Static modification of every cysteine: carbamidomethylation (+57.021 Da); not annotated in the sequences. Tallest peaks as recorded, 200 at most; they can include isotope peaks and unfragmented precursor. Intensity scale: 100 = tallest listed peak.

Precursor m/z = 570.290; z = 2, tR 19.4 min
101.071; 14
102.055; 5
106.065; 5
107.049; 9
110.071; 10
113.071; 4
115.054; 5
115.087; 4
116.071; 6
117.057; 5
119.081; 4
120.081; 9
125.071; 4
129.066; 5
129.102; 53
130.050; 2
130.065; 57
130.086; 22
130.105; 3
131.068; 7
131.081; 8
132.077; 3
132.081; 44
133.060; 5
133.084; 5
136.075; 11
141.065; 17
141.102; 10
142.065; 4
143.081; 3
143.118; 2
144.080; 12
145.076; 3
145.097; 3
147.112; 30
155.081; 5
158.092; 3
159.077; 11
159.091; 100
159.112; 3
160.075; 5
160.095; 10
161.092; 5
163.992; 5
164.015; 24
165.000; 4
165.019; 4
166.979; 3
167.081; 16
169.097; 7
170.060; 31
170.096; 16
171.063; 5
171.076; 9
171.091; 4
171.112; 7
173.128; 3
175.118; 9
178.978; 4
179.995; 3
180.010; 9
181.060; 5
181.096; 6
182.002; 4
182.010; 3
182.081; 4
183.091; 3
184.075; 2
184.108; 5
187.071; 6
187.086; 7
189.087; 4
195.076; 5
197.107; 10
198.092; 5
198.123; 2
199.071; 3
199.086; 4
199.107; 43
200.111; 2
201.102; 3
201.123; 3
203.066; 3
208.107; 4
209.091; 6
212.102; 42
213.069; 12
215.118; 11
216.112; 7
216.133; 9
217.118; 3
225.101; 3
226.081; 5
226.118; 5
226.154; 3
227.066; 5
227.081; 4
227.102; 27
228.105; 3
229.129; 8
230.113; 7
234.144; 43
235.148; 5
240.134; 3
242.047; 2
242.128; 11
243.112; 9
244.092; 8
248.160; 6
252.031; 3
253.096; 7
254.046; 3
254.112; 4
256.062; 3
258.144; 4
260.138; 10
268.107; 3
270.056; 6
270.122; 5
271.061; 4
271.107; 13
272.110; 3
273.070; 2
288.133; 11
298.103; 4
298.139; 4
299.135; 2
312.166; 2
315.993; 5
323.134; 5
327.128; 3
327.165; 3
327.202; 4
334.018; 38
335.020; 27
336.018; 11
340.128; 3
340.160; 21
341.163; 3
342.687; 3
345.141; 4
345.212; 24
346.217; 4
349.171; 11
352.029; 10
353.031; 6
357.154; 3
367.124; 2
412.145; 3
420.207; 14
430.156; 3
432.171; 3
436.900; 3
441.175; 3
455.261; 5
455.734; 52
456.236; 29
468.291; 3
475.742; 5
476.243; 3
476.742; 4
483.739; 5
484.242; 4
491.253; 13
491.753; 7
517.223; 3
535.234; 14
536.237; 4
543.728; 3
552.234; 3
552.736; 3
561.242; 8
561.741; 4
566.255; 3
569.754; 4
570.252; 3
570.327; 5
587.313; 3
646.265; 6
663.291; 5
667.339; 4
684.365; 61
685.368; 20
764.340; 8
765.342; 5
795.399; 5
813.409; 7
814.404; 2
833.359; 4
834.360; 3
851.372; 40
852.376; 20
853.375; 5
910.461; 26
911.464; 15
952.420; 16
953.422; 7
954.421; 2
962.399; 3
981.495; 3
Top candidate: ASAPEPNQPTK
How sure: 99%
Monoisotopic mass: 1138.5619 Da | Matched intensity: 29% | Bonds covered: 8 of 10 | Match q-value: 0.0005 | Taxon: Brugia malayi | Observed mass: 1138.565 Da | Order not fixed by the main ion series: A1-S2, N7-Q8
Fragment assignments: 101.071 [Q immonium], 102.055 [E immonium], 129.102 [y1-H2O], 130.086 [y1-NH3], 131.081 [a2], 141.065 [b2-H2O], 147.112 [y1], 159.077 [b2], 212.102 [b3-H2O], 230.113 [b3], 248.160 [y2], 298.139 [internal APE], 327.165 [b4], 327.202 [y3-H2O], 340.160 [internal PNQ], 341.163 [internal PNQ M+1], 342.687 [y6^2], 345.212 [y3], 346.217 [y3 M+1], 455.261 [y4-H2O], 455.734 [y8^2], 456.236 [y8^2 M+1], 491.253 [y9^2], 491.753 [y9^2 M+1], 566.255 [internal PEPNQ], 587.313 [y5], 667.339 [y6-NH3], 684.365 [y6], 685.368 [y6 M+1], 795.399 [y7-H2O], 813.409 [y7], 910.461 [y8], 911.464 [y8 M+1], 981.495 [y9]
Likely also present: WTSTQDADSK, 2+, precursor 569.76. Ions: 234.144 [y2], 288.133 [b2], 349.171 [y3], 420.207 [y4], 535.234 [y5], 663.291 [y6], 764.340 [y7], 851.372 [y8], 952.420 [y9]

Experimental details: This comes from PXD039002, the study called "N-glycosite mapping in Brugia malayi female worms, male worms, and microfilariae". Derived from Brugia malayi. Conditions of this sample: material: microfilariae; time: microfilariae; treatment: PNGase F deglycosylation in 18O water; extract: total tryptic peptides (no enrichment). Digestion: trypsin. Mass spectrometer Q Exactive, fragmentation HCD.